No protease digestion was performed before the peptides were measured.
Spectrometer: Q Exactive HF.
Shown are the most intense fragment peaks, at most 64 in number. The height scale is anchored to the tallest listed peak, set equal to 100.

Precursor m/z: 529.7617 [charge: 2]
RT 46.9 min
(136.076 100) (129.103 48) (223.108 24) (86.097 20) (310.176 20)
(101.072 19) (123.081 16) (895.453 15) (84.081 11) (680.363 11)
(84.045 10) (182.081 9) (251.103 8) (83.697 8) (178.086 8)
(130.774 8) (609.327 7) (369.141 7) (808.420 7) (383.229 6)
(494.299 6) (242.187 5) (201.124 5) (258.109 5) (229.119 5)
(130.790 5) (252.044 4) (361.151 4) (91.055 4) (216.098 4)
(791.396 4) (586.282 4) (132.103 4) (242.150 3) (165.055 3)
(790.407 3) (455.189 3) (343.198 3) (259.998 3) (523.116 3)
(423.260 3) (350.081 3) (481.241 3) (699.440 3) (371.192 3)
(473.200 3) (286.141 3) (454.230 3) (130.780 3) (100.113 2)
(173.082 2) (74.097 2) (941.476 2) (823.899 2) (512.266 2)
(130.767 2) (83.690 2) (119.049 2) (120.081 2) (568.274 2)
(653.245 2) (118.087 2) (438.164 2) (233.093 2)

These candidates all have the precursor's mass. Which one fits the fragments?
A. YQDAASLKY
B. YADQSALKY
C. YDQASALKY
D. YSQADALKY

D

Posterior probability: 99%
Peak identities:
m/z 182.081: y1 +Y
m/z 310.176: y2 +K
m/z 423.260: y3 +L
m/z 494.299: y4 +A
m/z 609.327: y5 +D
m/z 680.363: y6 +A
m/z 808.420: y7 +Q
m/z 895.453: y8 +S
m/z 251.103: b2 +YS
m/z 790.407: y7-H2O
m/z 791.396: y7-NH3
m/z 233.093: b2-H2O
m/z 361.151: b3-H2O
m/z 223.108: a2
m/z 216.098: SQ internal
m/z 242.187: LK internal
m/z 258.109: ADA internal
m/z 371.192: ADAL internal
m/z 84.045: Imm-Q-NH3
m/z 84.081: Imm-K-NH3
m/z 86.097: Imm-L/I
m/z 101.072: Imm-Q
m/z 136.076: Imm-Y